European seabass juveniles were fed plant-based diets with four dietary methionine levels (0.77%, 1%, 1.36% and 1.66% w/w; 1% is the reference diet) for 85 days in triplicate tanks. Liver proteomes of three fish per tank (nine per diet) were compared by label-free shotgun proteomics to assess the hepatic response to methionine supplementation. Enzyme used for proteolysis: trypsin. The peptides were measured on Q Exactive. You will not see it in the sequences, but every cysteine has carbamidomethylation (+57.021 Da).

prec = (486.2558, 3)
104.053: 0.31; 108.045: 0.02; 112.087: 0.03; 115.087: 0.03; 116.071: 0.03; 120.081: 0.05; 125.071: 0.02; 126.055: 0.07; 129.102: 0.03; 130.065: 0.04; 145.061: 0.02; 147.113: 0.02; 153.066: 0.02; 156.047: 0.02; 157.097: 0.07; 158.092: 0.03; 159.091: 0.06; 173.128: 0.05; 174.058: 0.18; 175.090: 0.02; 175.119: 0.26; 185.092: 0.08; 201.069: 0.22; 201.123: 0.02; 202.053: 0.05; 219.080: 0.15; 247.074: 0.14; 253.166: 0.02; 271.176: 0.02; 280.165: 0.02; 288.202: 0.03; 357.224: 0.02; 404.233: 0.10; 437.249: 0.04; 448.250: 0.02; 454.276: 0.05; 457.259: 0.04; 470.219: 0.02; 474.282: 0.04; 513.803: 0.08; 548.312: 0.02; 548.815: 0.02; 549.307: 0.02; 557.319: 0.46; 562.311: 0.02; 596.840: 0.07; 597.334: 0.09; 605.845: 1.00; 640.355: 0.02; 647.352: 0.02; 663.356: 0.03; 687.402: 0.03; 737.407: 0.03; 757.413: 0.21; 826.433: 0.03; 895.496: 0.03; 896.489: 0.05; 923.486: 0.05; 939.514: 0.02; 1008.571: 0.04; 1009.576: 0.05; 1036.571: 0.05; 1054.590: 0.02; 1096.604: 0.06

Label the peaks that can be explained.
imm. M: 104.053
imm. R-NH3: 112.087
int. PS-CO: 157.097
y1-NH3: 158.092
imm. W: 159.091
int. SI-CO: 173.128
y1: 175.119
int. PS: 185.092
int. SI: 201.123
a2: 219.080
b2: 247.074
y2-NH3: 271.176
y2: 288.202
int. SIR: 357.224
y9+++: 404.233
int. PSIR: 454.276
y6++: 457.259
int. PWW: 470.219
y3: 474.282
y7++: 513.803
y8-H2O++: 548.312
y8-H2O++ M+1: 548.815
y8++: 557.319
y9-H2O++: 596.840
y9-NH3++: 597.334
y9++: 605.845
y10++: 663.356
int. PSIRPW: 737.407
y5: 757.413
y6-NH3: 896.489
y7-NH3: 1009.576
y8-NH3: 1096.604

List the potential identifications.
MDPSIRPWWIR
Assignment confidence: confident
Other candidates: none close